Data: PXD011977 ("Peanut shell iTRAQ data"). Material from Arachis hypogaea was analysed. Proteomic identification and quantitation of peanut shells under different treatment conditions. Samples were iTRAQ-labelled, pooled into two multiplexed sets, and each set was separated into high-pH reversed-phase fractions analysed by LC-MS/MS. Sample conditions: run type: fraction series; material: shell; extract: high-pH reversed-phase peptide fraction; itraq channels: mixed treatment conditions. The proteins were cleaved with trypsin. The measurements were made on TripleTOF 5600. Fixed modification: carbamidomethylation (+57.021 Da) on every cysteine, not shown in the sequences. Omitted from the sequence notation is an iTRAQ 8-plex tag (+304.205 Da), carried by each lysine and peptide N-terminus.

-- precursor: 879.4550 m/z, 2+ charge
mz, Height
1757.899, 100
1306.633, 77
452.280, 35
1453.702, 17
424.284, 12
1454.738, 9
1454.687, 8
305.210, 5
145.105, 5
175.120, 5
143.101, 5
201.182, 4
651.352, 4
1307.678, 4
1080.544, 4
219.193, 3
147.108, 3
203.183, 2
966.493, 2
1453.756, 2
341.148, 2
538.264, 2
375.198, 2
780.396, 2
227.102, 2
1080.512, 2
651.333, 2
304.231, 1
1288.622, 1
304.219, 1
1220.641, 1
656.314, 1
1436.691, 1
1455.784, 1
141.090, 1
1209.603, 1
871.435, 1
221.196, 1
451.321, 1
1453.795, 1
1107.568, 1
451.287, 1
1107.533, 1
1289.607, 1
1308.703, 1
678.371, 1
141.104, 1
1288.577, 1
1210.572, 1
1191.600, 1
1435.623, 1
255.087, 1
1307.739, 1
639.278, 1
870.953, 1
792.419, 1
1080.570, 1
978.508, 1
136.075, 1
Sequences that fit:
1) FPENSVELYAER - 99%
Modifications: only the fixed ones
Chemical formula: C72[13C]7H120N19[15N]O25
Calculated monoisotopic mass: 1756.8939 Da
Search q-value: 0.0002
Measured neutral mass: 1756.895 Da
Order not shown by the fragments: P2-E3, S5-V6
Identified fragments:
mz,ion
136.075,immonium Y
175.120,y1
227.102,int. PE
341.148,int. PEN
375.198,y3
424.284,a1
452.280,b1
538.264,y4
651.352,y5
678.371,b3
780.396,y6
792.419,b4
870.953,precursor-NH3 2+
966.493,y8
978.508,b6
1080.544,y9
1107.568,b7
1220.641,b8
1288.622,y11-H2O
1289.607,y11-NH3
1306.633,y11
1454.738,b10
1757.899,precursor